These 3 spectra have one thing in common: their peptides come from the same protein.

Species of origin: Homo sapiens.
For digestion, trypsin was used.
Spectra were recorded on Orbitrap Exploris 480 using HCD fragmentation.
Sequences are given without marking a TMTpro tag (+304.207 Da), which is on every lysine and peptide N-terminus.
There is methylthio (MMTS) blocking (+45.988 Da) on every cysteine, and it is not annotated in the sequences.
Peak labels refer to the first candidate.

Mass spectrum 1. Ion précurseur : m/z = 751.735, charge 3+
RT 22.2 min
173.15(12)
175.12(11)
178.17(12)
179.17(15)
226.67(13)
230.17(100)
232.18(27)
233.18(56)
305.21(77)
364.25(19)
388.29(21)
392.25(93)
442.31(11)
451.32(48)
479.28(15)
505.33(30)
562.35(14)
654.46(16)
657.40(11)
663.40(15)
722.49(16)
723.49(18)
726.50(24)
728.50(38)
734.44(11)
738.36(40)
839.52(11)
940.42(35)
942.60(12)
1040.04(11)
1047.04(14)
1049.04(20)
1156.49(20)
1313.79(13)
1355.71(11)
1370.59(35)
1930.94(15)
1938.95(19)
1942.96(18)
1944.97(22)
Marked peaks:
y1 451.32
y2^2 442.31
y6 1313.79
y6^2 657.40
b1 392.25
b2 479.28
b5 738.36
b7 940.42
b9 1156.49
b11 1370.59
a1 364.25
whole tag 305.21
Possible peptides:
1. SSGSDSDSEVDKK: near certain

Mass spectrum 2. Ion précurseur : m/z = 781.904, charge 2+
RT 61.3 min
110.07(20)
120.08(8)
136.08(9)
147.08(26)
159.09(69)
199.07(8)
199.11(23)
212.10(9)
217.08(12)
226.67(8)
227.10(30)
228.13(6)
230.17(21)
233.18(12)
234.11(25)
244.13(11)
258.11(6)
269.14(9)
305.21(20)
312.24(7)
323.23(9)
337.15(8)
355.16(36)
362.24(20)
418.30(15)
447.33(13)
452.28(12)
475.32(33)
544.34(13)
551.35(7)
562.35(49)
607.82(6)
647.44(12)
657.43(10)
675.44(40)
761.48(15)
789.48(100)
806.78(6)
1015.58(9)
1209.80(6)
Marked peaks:
y1 147.08
y2 234.11
b1 362.24
b2 475.32
b3 562.35
b4 675.44
b5 789.48
b7 1015.58
y2-NH3 217.08
b3-H2O 544.34
b4-H2O 657.43
a2 447.33
a4 647.44
a5 761.48
internal PE-CO 199.11
internal NP 212.10
internal PE 227.10
internal LN 228.13
internal EQ 258.11
internal PEQ-H2O 337.15
internal PEQ 355.16
immonium W 159.09
whole tag 305.21
Possible peptides:
1. GISLNPEQWSQ: near certain

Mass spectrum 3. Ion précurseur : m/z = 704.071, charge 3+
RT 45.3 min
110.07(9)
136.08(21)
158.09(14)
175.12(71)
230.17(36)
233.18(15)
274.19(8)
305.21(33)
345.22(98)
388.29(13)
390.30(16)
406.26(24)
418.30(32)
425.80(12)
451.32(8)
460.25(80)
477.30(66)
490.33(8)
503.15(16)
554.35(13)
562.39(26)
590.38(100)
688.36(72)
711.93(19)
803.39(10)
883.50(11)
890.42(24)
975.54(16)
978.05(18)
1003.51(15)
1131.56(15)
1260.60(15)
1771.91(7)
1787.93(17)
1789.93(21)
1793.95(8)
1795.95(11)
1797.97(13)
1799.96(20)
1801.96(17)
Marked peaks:
y1 175.12
y2 274.19
y3 345.22
y4 460.25
y6 688.36
y7 803.39
y8 890.42
y9 1003.51
y10 1131.56
y11 1260.60
b1 418.30
b2^2 425.80
b3^2 490.33
b4^2 554.35
b7^2 711.93
b10^2 883.50
y1-NH3 158.09
a1 390.30
whole tag 305.21
Possible peptides:
1. LKEQISDIDDAVR: near certain

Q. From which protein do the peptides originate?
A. Activated RNA polymerase II transcriptional coactivator p15 (SUB1, P53999).

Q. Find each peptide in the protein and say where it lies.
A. SSGSDSDSEVDKK (12-24), GISLNPEQWSQ (102-112), LKEQISDIDDAVR (113-125).

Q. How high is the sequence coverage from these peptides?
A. 37 of 127 residues (29%).